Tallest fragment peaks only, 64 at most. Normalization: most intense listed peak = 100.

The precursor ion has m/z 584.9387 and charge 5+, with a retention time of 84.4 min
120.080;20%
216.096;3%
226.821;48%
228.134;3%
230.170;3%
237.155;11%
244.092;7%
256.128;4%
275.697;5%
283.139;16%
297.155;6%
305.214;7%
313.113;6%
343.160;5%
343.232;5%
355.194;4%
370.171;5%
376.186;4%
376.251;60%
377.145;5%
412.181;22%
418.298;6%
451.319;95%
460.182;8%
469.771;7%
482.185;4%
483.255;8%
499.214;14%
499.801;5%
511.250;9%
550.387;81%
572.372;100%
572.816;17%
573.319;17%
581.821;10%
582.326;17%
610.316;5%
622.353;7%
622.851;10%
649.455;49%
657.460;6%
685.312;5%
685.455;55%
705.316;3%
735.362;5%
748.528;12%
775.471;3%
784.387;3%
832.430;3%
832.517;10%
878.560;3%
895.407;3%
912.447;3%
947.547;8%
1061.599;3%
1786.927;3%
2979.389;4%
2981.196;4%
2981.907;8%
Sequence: [TMTpro]-APVIFDNTVQVSVSPANEVVVK[TMTpro]
Estimated probability: 0.90
Modified residues: a TMTpro tag on the N-terminus and a TMTpro tag on K22
Molecular formula: C120[13C]14H220N28[15N]4O39
Matched intensity: 70%
Backbone bonds with an ion: 10 of 21
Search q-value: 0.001
Protein: Large ribosomal subunit protein uL6 (rplF, Q6MJ27)
Location: 7-28
Observed mass: 2919.657 Da
Residues the ladder does not order: P2-V3, T8-E18
Peaks accounted for:
572.372 → b3
451.319 → y1
550.387 → y2
376.251 → b1
685.455 → b4
649.455 → y3
412.181 → int. PANE
120.080 → immonium F
283.139 → int. PAN
748.528 → y4
832.517 → b5
511.250 → int. PANEV
947.547 → b6
244.092 → int. NE
305.214 → cleaved tag
657.460 → a4
610.316 → int. PANEVV
370.171 → int. SPAN
377.145 → int. FDN
275.697 → y2^2
343.160 → int. NEV
355.194 → int. VSPA
256.128 → int. SPA
376.186 → int. IFD
228.134 → int. VQ
1061.599 → b7
216.096 → int. NT

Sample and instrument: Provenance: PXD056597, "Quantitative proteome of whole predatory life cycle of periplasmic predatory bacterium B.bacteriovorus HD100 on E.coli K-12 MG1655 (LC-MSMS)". Sample species: Bdellovibrio bacteriovorus HD100. Digestion: trypsin. The mass spectrometer used for acquisition was Orbitrap Fusion Lumos.